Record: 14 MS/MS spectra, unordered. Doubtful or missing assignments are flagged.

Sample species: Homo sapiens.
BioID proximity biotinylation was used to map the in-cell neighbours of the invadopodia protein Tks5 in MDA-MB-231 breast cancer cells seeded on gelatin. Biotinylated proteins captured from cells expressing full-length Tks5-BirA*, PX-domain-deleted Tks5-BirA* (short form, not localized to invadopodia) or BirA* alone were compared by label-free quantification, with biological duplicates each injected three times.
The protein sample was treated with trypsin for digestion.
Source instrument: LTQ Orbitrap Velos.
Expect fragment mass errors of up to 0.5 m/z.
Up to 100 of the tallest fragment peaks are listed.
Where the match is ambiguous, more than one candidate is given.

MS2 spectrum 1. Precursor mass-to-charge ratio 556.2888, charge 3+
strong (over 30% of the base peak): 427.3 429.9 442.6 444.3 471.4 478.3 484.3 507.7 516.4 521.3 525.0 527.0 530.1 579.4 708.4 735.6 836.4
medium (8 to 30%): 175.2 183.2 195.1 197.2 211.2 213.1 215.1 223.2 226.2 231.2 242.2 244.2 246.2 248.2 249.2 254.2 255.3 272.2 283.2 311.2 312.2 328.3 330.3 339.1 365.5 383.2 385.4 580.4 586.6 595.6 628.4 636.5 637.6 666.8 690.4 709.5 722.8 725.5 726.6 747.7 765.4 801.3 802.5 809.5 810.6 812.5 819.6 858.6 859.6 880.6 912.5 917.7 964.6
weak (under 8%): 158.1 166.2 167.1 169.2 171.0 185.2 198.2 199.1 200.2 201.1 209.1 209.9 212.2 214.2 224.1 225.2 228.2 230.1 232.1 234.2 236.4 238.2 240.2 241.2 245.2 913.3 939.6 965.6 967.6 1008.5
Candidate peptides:
* HIH(cam)ITQATETTTTR (confidence 0.40)
* (cam)-HIHITQATETTTTR (confidence 0.15)
* H(cam)IHITQATETTTTR (confidence 0.15)
These differ only in where the modification sits.
Precursor neutral mass: 1665.845 Da
Identified fragments for the leading candidate:
| m/z | ion |
|---|---|
| 579.4 | y5 |
| 478.3 | y4 |
| 429.9 | b7^2 |
| 471.4 | b8-18^2 |
| 708.4 | y6 |
| 427.3 | b3-18 |
| 690.4 | y6-18 |
| 809.5 | y7 |
| 880.6 | y8 |
| 223.2 | a2 or b3^2 |
| 175.2 | y1 |
| 709.5 | y6+i |
| 330.3 | b5^2 |
| 580.4 | y5+i |
| 595.6 | b10^2 |
| 765.4 | y13^2 |
| 810.6 | y7+i |
| 858.6 | b7 |
| 1008.5 | y9 |
| 158.1 | y1-17 |

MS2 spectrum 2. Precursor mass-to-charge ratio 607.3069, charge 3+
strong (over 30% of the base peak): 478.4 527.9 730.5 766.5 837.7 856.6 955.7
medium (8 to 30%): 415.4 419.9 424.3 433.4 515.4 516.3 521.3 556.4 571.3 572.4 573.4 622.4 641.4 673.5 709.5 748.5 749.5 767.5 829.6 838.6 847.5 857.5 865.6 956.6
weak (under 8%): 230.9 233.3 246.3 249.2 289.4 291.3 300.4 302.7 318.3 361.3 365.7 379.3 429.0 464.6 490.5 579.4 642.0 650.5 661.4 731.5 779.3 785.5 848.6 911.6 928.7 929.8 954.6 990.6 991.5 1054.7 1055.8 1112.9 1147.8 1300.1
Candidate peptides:
* (+26)-M(ox)LHFLTAVVGSTC(cam)DVK (confidence 0.85)
Modified residues: an acetaldehyde adduct on the N-terminus, oxidation on M1 and carbamidomethylation on C13 | Share of listed intensity explained: 75% | Backbone bonds with an ion: 12 of 15 | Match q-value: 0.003 | From protein: Ataxin-2-like protein (ATXN2L, Q8WWM7) | Precursor neutral mass: 1818.899 Da | Stretches of unproven order: M1-H3, L5-T6
Identified fragments:
| m/z | ion |
|---|---|
| 766.5 | y7 |
| 527.9 | b9^2 |
| 955.7 | b8 |
| 478.4 | b8^2 |
| 856.6 | b7 |
| 730.5 | b13^2 |
| 837.7 | b15^2 |
| 709.5 | y6 |
| 556.4 | b10^2 |
| 748.5 | y7-18 |
| 865.6 | y8 |
| 847.5 | y8-18 |
| 956.6 | b8+i |
| 424.3 | b3 |
| 749.5 | y7-18+i |
| 521.3 | y4 |
| 433.4 | y8^2 |
| 641.4 | b12-18^2 |
| 857.5 | b7+i |
| 571.3 | b4 |
| 622.4 | y5 |
| 785.5 | b6 |
| 848.6 | y8-18+i |
| 650.5 | b12^2 |
| 1054.7 | b9 |
| 429.0 | b7^2 |
| 1055.8 | b9+i |
| 361.3 | y3 |
| 246.3 | y2 |

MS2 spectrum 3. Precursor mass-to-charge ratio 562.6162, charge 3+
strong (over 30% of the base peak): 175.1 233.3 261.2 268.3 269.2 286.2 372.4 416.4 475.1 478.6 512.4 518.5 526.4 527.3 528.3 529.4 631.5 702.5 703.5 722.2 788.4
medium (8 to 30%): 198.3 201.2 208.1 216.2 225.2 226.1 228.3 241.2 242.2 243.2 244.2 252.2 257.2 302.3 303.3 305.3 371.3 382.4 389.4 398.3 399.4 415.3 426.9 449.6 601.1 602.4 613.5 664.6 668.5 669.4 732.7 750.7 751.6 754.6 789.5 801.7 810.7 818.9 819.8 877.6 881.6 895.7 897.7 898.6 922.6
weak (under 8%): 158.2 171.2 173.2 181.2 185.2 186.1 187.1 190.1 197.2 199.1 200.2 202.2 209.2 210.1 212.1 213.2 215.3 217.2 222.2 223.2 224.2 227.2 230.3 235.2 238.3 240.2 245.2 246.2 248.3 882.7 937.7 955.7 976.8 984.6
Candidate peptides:
* GE(cam)DKDEGPVAEQVKK (confidence 0.40)
* GED(cam)KDEGPVAEQVKK (confidence 0.15)
* (cam)-GEDKDEGPVAEQVKK (confidence 0.05)
* GEDKD(cam)EGPVAEQVKK (confidence 0.05)
These differ only in where the modification sits.
Precursor neutral mass: 1684.827 Da
Identified fragments for the leading candidate:
| m/z | ion |
|---|---|
| 702.5 | y6 |
| 528.3 | b10^2 |
| 722.2 | y13^2 |
| 788.4 | b7 |
| 268.3 | y7^3 |
| 631.5 | y5 |
| 478.6 | y9^2 |
| 703.5 | y6+i |
| 257.2 | y2-18 |
| 801.7 | y7 |
| 244.2 | b2 |
| 789.5 | b7+i |
| 664.6 | y12^2 |
| 613.5 | y5-18 |
| 602.4 | b5 |
| 898.6 | y8 |
| 216.2 | a2 |
| 984.6 | b9 |
| 955.7 | y9 |
| 937.7 | y9-18 |

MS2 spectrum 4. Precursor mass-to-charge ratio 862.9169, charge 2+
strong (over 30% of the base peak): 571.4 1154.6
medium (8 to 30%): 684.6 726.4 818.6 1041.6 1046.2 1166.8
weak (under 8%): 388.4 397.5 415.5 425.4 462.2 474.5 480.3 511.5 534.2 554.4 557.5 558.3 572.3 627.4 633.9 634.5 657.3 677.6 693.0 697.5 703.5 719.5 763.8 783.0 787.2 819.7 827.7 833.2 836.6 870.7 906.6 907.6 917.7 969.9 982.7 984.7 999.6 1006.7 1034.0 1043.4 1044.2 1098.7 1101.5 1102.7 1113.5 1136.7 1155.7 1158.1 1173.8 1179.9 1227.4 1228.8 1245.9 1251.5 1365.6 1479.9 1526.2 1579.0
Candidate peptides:
* (fo)-NSSYFVEWIPNNVK (confidence 0.90)
Modified residues: formylation on the N-terminus | Share of listed intensity explained: 63% | Backbone bonds with an ion: 9 of 13 | Precursor neutral mass: 1723.819 Da | Stretches of unproven order: N1-Y4
Identified fragments:
| m/z | ion |
|---|---|
| 1154.6 | b9 |
| 571.4 | y5 |
| 1041.6 | b8 |
| 684.6 | y6 |
| 726.4 | b6 |
| 870.7 | y7 |
| 999.6 | y8 |
| 627.4 | b5 |
| 1579.0 | b13 |
| 1098.7 | y9 |
| 554.4 | y5-17 |
| 462.2 | b4-18 |
| 1245.9 | y10 |
| 1479.9 | b12 |
| 480.3 | b4 |
| 1136.7 | b9-18 |
| 572.3 | y5+i |
| 1251.5 | b10 |
| 1155.7 | b9+i |

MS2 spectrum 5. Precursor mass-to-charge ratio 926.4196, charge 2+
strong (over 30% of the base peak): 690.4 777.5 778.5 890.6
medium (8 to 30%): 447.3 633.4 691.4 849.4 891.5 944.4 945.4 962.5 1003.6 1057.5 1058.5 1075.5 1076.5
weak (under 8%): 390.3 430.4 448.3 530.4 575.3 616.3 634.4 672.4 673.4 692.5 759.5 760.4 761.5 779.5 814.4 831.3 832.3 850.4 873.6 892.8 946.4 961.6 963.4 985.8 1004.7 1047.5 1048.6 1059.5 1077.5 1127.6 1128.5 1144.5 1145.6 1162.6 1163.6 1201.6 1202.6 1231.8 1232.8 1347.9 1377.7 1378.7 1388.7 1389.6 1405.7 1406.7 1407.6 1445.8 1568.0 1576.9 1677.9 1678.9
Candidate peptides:
* (cam)-TAESESLDSKENNNTR (confidence 0.25)
* TAE(cam)SESLDSKENNNTR (confidence 0.15)
These differ only in where the modification sits.
Precursor neutral mass: 1850.825 Da
Identified fragments for the leading candidate:
| m/z | ion |
|---|---|
| 890.6 | b8 |
| 962.5 | y8 |
| 891.5 | b8+i |
| 945.4 | y8-17 |
| 944.4 | y8-18 |
| 963.4 | y8+i |
| 1388.7 | y12-18 |
| 946.4 | y8-17+i |
| 390.3 | y3 |

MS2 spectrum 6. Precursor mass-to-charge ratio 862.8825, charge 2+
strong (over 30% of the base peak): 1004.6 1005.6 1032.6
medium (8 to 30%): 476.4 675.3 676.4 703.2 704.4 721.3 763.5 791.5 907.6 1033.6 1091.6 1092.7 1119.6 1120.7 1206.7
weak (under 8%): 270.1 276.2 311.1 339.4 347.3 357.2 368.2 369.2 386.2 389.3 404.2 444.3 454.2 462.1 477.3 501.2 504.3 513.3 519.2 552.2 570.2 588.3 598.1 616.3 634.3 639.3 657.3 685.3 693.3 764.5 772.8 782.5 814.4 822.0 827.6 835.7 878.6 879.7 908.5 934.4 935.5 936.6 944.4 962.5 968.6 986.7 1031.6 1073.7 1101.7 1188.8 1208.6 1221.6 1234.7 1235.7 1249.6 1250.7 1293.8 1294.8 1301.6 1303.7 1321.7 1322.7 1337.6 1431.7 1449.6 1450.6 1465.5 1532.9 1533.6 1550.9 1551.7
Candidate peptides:
* GSSGDS(fo)DSPGSSSLSLTR (confidence 0.85)
Modified residues: formylation on S6 | Share of listed intensity explained: 54% | Backbone bonds with an ion: 11 of 17 | From protein: SH3 and PX domain-containing protein 2A (SH3PXD2A, Q5TCZ1) | Precursor neutral mass: 1723.750 Da | Stretches of unproven order: G1-D5, G10-S11, S13-L14
Identified fragments:
| m/z | ion |
|---|---|
| 1004.6 | y10 |
| 1005.6 | y10+i |
| 1091.6 | y11 |
| 763.5 | y7 |
| 721.3 | b8 |
| 703.2 | b8-18 |
| 476.4 | y4 |
| 676.4 | y6 |
| 1206.7 | y12 |
| 1092.7 | y11+i |
| 907.6 | y9 |
| 986.7 | y10-18 |
| 693.3 | a8 |
| 634.3 | b7 |
| 1321.7 | y13 |
| 764.5 | y7+i |
| 616.3 | b7-18 |
| 519.2 | b6 |
| 1322.7 | y13+i |
| 389.3 | y3 |
| 962.5 | b11 |
| 1031.6 | b12-18 |
| 477.3 | y4+i |
| 1073.7 | y11-18 |
| 944.4 | b11-18 |
| 501.2 | b6-18 |
| 908.5 | y9+i |
| 386.2 | b5-18 |
| 934.4 | a11 |
| 1249.6 | b14 |
| 276.2 | y2 |
| 1551.7 | b17+i |
| 404.2 | b5 |
| 1550.9 | b17 |
| 1449.6 | b16 |
| 1250.7 | b14+i |
| 1303.7 | y13-18 |

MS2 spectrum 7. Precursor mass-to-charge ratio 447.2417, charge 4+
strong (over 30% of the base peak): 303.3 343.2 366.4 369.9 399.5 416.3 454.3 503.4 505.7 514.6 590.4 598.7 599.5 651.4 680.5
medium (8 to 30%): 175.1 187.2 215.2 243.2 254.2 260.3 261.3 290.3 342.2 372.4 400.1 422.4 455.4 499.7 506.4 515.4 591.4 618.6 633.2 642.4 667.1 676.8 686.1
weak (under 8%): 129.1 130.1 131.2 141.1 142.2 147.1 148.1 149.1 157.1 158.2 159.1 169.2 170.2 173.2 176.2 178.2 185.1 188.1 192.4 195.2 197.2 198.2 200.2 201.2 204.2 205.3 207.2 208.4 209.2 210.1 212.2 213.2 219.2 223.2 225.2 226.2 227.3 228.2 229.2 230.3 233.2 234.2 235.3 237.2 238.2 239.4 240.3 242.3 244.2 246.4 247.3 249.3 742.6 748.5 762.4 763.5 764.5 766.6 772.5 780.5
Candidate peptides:
* RPAQ(deam)PHRPSPASSLQR (confidence 0.85)
* R(cit)PAQPHRPSPASSLQR (confidence 0.05)
These differ only in where the modification sits.
Modified residues: deamidation on Q4 | Share of listed intensity explained: 38% | Backbone bonds with an ion: 9 of 15 | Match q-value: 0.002 | From protein: SH3 and PX domain-containing protein 2A (SH3PXD2A, Q5TCZ1) | Precursor neutral mass: 1784.938 Da | Stretches of unproven order: R1-P2, A3-Q4, H6-S9, P10-A11
Identified fragments for the leading candidate:
| m/z | ion |
|---|---|
| 590.4 | y5 |
| 598.7 | b11^2 |
| 416.3 | y3 |
| 514.6 | b9^2 |
| 503.4 | y4 |
| 454.3 | b4 |
| 303.3 | y2 |
| 591.4 | y5+i |
| 618.6 | y11^2 |
| 667.1 | y12^2 |
| 642.4 | b12^2 |
| 455.4 | b4+i |
| 686.1 | b13^2 |
| 175.1 | y1 |
| 254.2 | b2 |
| 129.1 | a1 |
| 157.1 | y1-18 |
| 742.6 | b14^2 |

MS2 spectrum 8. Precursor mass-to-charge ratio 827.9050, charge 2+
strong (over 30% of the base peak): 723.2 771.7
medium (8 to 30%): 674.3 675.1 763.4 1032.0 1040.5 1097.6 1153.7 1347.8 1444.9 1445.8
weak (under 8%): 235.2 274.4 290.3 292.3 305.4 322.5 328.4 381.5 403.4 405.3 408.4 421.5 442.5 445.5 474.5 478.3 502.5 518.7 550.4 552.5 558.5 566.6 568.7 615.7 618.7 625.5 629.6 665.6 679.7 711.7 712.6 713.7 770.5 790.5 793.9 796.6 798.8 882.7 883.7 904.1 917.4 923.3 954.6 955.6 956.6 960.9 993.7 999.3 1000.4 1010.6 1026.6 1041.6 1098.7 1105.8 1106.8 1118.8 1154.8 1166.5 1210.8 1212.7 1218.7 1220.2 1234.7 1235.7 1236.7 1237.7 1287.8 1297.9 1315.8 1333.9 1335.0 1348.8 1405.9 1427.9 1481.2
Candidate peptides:
* LPPHISQC(cam)D(cam)EVFR (confidence 0.55)
* LPPH(cam)ISQC(cam)DEVFR (confidence 0.15)
These differ only in where the modification sits.
Precursor neutral mass: 1653.795 Da
Identified fragments for the leading candidate:
| m/z | ion |
|---|---|
| 771.7 | y12^2 |
| 723.2 | y11^2 |
| 1444.9 | y11 |
| 674.3 | y10^2 |
| 1097.6 | y8 |
| 1445.8 | y11+i |
| 1347.8 | y10 |
| 550.4 | y4 |
| 993.7 | y7-17 |
| 1098.7 | y8+i |
| 1348.8 | y10+i |
| 1010.6 | y7 |
| 1210.8 | y9 |
| 882.7 | y6 |
| 290.3 | b3-18 |
| 421.5 | y3 |
| 1105.8 | b9 |
| 558.5 | b5 |
| 1234.7 | b10 |
| 1235.7 | b10+i |

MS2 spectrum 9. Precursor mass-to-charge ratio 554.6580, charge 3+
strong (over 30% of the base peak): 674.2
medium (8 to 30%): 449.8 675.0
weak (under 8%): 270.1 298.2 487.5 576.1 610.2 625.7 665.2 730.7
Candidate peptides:
* N(deam)SIPVSPVRPKPIEK (confidence 0.40)
* NSIPVSPVR(cit)PKPIEK (confidence 0.15)
These differ only in where the modification sits.
Precursor neutral mass: 1660.952 Da
Identified fragments for the leading candidate:
| m/z | ion |
|---|---|
| 674.2 | y12^2 |
| 449.8 | y12^3 |
| 487.5 | y13^3 |
| 576.1 | y10^2 |
| 298.2 | b3-18 |
| 730.7 | y13^2 |
| 625.7 | y11^2 |

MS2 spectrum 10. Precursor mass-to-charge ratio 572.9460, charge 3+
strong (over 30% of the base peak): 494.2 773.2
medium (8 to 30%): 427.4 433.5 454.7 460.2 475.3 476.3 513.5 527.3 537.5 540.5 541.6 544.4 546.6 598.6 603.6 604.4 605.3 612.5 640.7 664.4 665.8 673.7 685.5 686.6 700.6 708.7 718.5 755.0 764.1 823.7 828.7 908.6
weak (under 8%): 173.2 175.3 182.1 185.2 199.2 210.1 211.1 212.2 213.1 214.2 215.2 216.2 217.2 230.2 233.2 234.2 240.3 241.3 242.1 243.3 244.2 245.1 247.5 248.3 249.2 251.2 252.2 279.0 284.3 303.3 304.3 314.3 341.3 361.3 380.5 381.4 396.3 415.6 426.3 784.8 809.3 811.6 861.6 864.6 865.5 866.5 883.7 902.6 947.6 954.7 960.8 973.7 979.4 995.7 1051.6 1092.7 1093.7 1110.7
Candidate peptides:
* ATEE(cam)HPSPFGIPYSK (confidence 0.35)
* ATEEH(cam)PSPFGIPYSK (confidence 0.20)
* ATE(cam)EHPSPFGIPYSK (confidence 0.20)
These differ only in where the modification sits.
Precursor neutral mass: 1715.816 Da
Identified fragments for the leading candidate:
| m/z | ion |
|---|---|
| 773.2 | y13^2 |
| 494.2 | y4 |
| 664.4 | y6 |
| 708.7 | y12^2 |
| 823.7 | y14^2 |
| 454.7 | y8^2 |
| 527.3 | b9^2 |
| 764.1 | y13-18^2 |
| 460.2 | a4 |
| 908.6 | y8 |
| 612.5 | b11^2 |
| 809.3 | b7 |
| 811.6 | y7 |
| 1092.7 | y10 |
| 1110.7 | b10 |
| 173.2 | b2 |
| 1093.7 | y10+i |

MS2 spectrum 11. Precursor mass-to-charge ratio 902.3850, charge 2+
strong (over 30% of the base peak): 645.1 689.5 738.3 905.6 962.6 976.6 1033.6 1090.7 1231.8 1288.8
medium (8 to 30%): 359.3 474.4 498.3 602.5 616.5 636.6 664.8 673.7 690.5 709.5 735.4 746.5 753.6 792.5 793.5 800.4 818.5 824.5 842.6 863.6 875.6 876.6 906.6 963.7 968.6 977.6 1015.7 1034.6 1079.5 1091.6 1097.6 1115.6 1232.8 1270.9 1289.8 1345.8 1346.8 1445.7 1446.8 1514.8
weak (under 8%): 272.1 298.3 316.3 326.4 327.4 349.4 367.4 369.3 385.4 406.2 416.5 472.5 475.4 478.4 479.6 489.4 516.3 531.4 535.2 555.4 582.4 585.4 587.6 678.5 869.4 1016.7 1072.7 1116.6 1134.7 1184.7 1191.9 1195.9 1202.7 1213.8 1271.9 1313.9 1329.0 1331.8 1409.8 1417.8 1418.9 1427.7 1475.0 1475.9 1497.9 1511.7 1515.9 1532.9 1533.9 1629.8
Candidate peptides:
* EAE(cam)EGPTGASESQDSPR (confidence 0.30)
* E(cam)AEEGPTGASESQDSPR (confidence 0.30)
These differ only in where the modification sits.
Precursor neutral mass: 1802.755 Da
Identified fragments for the leading candidate:
| m/z | ion |
|---|---|
| 1033.6 | y10 |
| 689.5 | y6 |
| 1288.8 | y13 |
| 905.6 | y8 |
| 645.1 | y13^2 |
| 976.6 | y9 |
| 1231.8 | y12 |
| 1289.8 | y13+i |
| 818.5 | y7 |
| 359.3 | y3 or a3 |
| 602.5 | y5 |
| 1034.6 | y10+i |
| 474.4 | y4 |
| 690.5 | y6+i |
| 906.6 | y8+i |
| 1232.8 | y12+i |
| 753.6 | b7-18 |
| 616.5 | y12^2 |
| 498.3 | b4-18 |
| 1445.7 | b14 |
| 977.6 | y9+i |
| 1097.6 | b11-18 |
| 968.6 | b10-18 |
| 800.4 | y7-18 or a8 |
| 1446.8 | b14+i |
| 709.5 | y14^2 |
| 1015.7 | y10-18 |
| 1514.8 | b15-18 |
| 1115.6 | b11 |
| 369.3 | b3-18 |
| 1134.7 | y11 |
| 555.4 | b5-18 |
| 516.3 | b4 |
| 585.4 | y5-17 |
| 1213.8 | y12-18 |
| 1427.7 | b14-18 |
| 1184.7 | b12-18 |
| 1417.8 | y14 |
| 475.4 | y4+i |
| 1202.7 | b12 |
| 1418.9 | y14+i |
| 1629.8 | b16 |

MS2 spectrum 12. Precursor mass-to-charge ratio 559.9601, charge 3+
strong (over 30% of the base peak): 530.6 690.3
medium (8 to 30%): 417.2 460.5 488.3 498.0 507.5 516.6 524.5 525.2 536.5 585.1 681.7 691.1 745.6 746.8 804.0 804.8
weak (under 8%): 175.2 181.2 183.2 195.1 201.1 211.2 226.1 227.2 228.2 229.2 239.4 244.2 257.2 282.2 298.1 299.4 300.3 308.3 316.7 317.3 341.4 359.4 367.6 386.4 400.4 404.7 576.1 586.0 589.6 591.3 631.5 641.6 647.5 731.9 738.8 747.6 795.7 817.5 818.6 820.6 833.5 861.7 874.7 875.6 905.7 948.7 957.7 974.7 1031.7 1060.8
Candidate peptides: unidentified
Precursor neutral mass: 1676.858 Da

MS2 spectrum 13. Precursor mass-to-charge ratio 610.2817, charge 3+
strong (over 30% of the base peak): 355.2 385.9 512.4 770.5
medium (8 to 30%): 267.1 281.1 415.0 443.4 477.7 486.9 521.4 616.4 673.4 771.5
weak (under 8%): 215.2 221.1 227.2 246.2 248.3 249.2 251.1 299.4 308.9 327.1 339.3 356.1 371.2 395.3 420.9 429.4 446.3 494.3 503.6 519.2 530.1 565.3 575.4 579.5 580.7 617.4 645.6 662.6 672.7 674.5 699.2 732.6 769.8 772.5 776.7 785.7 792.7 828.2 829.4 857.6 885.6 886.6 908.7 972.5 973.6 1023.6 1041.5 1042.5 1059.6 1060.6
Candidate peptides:
* GGSQRGRADTGLET(ph)STR (confidence 0.40)
* GGSQRGRADTGLETST(ph)R (confidence 0.40)
* GGSQRGRADTGLETS(ph)TR (confidence 0.15)
These differ only in where the modification sits.
From protein: Double-strand break repair protein MRE11 (MRE11, P49959) | Precursor neutral mass: 1827.823 Da
Identified fragments for the leading candidate:
| m/z | ion |
|---|---|
| 770.5 | b8 |
| 385.9 | b8^2 |
| 521.4 | y9-18^2 |
| 443.4 | b9^2 |
| 771.5 | b8+i |
| 673.4 | y5 |
| 1059.6 | y9 |
| 1041.5 | y9-18 |
| 1060.6 | y9+i |
| 446.3 | y4-98 |
| 575.4 | y5-98 |
| 885.6 | b9 |
| 674.5 | y5+i |
| 828.2 | b16^2 |
| 886.6 | b9+i |

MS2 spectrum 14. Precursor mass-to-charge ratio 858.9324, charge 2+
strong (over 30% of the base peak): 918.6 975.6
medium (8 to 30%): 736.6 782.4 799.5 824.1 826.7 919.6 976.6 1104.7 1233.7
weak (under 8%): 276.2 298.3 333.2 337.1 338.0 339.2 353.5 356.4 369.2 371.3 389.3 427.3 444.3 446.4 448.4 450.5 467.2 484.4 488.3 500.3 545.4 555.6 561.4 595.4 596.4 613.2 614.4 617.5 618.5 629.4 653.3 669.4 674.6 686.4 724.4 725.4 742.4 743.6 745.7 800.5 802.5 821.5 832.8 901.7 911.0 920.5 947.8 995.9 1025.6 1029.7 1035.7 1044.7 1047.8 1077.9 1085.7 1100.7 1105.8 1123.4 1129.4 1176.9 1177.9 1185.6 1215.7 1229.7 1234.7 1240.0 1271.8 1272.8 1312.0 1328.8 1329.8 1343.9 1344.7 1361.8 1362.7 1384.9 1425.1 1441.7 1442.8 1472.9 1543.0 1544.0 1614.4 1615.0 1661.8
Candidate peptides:
* INQQEE(cam)PGFEVITR (confidence 0.35)
* INQQEEPGFE(cam)VITR (confidence 0.35)
These differ only in where the modification sits.
Precursor neutral mass: 1715.850 Da
Identified fragments for the leading candidate:
| m/z | ion |
|---|---|
| 918.6 | y8 |
| 919.6 | y8+i |
| 1104.7 | y9 |
| 736.6 | y12-18^2 |
| 1233.7 | y10 |
| 799.5 | b6 |
| 782.4 | b6-17 |
| 821.5 | y7 |
| 1105.8 | y9+i |
| 1361.8 | y11 |
| 617.5 | y5 |
| 800.5 | b6+i |
| 802.5 | y13^2 |
| 488.3 | y4 |
| 596.4 | b5-17 |
| 1234.7 | y10+i |
| 595.4 | b5-18 |
| 1100.7 | b9 |
| 1441.7 | b12 |
| 1344.7 | y11-17 |
| 618.5 | y5+i |
| 1328.8 | b11 |
| 1229.7 | b10 |
| 484.4 | b4 |
| 1362.7 | y11+i |
| 356.4 | b3 |
| 389.3 | y3 |
| 339.2 | b3-17 |
| 1442.8 | b12+i |
| 276.2 | y2 |
| 1329.8 | b11+i |